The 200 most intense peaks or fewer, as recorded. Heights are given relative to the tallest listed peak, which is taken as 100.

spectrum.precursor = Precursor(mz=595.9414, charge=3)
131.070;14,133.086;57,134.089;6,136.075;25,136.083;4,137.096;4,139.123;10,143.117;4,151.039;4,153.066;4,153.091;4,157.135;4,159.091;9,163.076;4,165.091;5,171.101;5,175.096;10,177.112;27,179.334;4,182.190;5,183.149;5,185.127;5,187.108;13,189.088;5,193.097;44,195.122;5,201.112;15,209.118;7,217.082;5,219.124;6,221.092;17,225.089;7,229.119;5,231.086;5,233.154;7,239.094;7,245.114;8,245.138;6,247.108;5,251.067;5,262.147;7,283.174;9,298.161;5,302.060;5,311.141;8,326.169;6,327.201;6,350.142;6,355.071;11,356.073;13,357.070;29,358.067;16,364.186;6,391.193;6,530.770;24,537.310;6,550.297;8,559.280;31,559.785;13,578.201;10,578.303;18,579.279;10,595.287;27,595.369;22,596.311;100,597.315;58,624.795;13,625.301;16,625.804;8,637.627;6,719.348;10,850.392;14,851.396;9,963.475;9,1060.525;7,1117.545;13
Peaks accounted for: 262.147 y2 +SR, 391.193 y3 +E, 850.392 y7, 963.475 y8 +I, 1060.525 y9 +P, 530.770 y9++, 1117.545 y10 +G, 559.280 y10++, 624.795 y11++ +M, 221.092 b2 +GY, 193.097 a2, 326.169 internal-PID, 136.075 Imm-Y, 559.785 y10++ M+1, 625.301 y11++ M+1, 625.804 y11++ M+2, 851.396 y7 M+1
Best candidate: GYESTMGPIDESKESR, probable, 95%
PTMs: none; Theoretical neutral mass: 1784.7887 Da; Precursor error: +7.7 ppm; Explained intensity: 27%; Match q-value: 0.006; Order not shown by the fragments: G1-Y2, E3-T5, D10-K13, S15-R16

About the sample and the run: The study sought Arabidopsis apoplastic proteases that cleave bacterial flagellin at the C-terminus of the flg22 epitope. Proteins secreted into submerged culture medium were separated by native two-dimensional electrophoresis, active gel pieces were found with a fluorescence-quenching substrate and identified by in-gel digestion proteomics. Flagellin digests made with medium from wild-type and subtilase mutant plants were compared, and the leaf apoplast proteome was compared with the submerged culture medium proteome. The digest was prepared with trypsin. The mass spectrometer used was Q Exactive, with HCD as the fragmentation method.